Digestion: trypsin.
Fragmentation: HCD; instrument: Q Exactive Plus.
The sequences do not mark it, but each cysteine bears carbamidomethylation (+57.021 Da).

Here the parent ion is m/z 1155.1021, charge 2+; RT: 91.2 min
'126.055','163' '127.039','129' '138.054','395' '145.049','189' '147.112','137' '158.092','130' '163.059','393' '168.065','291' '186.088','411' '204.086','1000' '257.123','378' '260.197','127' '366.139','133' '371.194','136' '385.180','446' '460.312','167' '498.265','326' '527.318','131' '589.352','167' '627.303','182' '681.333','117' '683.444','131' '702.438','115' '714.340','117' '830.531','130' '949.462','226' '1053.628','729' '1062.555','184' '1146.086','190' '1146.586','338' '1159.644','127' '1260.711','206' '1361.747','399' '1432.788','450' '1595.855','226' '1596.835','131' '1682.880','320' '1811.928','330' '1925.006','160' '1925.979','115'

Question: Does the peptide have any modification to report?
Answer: Negative.

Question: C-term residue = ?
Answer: Lysine [K].

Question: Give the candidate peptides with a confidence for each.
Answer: NAAQLESYATTEEAKIESLIK
How sure: 0.99

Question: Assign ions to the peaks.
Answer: y1 147.112, a2 158.092, b2 186.088, b3 257.123, y2 260.197, int(QLE) 371.194, b4 385.180, y4 460.312, b5 498.265, y5 589.352, b6 627.303, y6 702.438, b7 714.340, y7 830.531, y19^2 1062.555, prec-18^2 1146.086, prec-17^2 1146.586, y10 1159.644, y11 1260.711, y12 1361.747, y13 1432.788, y14 1595.855, y15 1682.880, y16 1811.928, y17 1925.006

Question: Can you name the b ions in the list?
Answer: b2, b3, b4, b5, b6 and b7.